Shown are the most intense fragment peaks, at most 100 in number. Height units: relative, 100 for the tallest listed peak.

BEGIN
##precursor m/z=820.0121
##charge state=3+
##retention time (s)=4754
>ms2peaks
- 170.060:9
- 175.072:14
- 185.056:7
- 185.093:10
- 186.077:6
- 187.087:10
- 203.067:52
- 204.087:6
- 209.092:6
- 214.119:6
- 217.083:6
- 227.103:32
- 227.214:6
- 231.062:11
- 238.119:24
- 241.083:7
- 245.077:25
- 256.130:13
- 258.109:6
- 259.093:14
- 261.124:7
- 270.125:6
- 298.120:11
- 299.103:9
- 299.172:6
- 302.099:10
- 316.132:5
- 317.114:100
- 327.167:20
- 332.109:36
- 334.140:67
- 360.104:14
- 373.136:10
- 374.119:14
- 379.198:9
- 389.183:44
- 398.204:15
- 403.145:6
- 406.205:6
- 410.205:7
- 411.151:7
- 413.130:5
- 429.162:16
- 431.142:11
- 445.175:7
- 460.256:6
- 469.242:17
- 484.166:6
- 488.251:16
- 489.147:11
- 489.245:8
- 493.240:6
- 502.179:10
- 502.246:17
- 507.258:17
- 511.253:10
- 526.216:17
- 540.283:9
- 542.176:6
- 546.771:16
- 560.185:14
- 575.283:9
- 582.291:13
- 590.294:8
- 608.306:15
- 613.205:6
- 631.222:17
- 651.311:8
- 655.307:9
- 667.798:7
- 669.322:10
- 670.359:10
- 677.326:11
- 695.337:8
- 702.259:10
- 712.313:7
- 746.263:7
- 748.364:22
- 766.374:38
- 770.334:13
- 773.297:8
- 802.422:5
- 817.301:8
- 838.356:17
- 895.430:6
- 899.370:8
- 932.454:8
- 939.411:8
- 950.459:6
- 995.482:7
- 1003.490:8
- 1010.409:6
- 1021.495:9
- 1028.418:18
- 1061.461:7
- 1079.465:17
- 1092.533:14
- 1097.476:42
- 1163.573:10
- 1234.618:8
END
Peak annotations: 334.140 y2+ +WE, 203.067 b2+ +SD, 332.109 b3+ +E, 429.162 b4+ +P, 526.216 b5+ +P, 838.356 b8+ +PSQ, 939.411 b9+ +T, 1097.476 b11+ +SA, 316.132 y2-H2O+, 445.175 y3-H2O+, 185.056 b2-H2O+, 411.151 b4-H2O+, 1079.465 b11-H2O+, 175.072 a2+, 214.119 int AAA, 238.119 int SAP-H2O, 256.130 int SAP, 258.109 int AAD, 302.099 int ADD, 327.167 int APSA, 360.104 int DDE, 373.136 int AADD, 374.119 int DEE, 379.198 int PPPS, 398.204 int PSAAA, 410.205 int PPSQ, 431.142 int ADDE, 469.242 int PSAAAA, 489.147 int DDEE, 507.258 int PPPSQ, 511.253 int PPSQT, 608.306 int PPPSQT
Best hit: SDEPPPSQTSAPSAAAAADDEEWE
ID confidence: 0.90
Alternative assignments: none in contention
Mods: none
Theoretical neutral mass: 2457.0092 Da
Mass error: +2.1 ppm
Bonds covered: 8 of 23
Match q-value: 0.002
Protein match: Probable ATP-dependent RNA helicase DDX4 isoform X1 (ddx4, A0AC58GIH0)
Location: 773-796
Organism: Danio rerio
Order taken from the database: S1-D2, P6-Q8, S10-A11, P12-E22, W23-E24

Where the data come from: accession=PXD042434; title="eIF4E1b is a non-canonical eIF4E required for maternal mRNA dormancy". Organism: Danio rerio. Digestion of the proteins employed trypsin. The technique used to fragment the peptides was HCD.